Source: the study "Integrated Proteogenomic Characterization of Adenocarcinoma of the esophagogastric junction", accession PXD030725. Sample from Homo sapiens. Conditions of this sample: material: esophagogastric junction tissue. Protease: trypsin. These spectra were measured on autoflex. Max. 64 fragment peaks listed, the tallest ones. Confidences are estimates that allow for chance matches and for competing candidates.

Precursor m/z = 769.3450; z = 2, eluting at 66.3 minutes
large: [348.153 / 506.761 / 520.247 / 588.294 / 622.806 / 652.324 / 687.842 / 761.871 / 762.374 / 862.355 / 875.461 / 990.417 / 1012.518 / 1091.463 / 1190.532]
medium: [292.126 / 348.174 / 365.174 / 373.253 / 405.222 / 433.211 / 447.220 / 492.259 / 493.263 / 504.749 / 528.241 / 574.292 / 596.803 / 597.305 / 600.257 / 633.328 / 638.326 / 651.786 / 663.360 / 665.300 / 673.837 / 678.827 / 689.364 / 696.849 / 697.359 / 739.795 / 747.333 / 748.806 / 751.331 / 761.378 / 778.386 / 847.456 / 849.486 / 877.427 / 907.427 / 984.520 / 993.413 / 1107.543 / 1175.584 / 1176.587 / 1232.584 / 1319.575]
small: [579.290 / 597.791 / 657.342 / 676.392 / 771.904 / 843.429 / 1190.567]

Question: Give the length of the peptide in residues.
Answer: Its length is 12 residues.

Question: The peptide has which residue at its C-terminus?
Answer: R = arginine.

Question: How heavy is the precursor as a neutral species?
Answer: The m/z less the proton mass (1.00728), all multiplied by 2, is 1536.675 Da.

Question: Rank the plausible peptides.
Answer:
- AFEVTQDFMMYR - 0.99

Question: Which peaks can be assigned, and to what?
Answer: 348.153 -> b3, 447.220 -> b4, 600.257 -> y4, 651.786 -> y10-NH3++, 747.333 -> y5, 862.355 -> y6, 990.417 -> y7, 1091.463 -> y8, 1190.532 -> y9, 1319.575 -> y10

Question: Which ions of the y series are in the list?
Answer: y4, y5, y6, y7, y8, y9 and y10.

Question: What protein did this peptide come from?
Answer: Pro-cathepsin H (CTSH, P09668), residues 252 to 263.

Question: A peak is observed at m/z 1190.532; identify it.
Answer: m/z 1190.532: y9, the last 9 residues (VTQDFMMYR), charge 1+.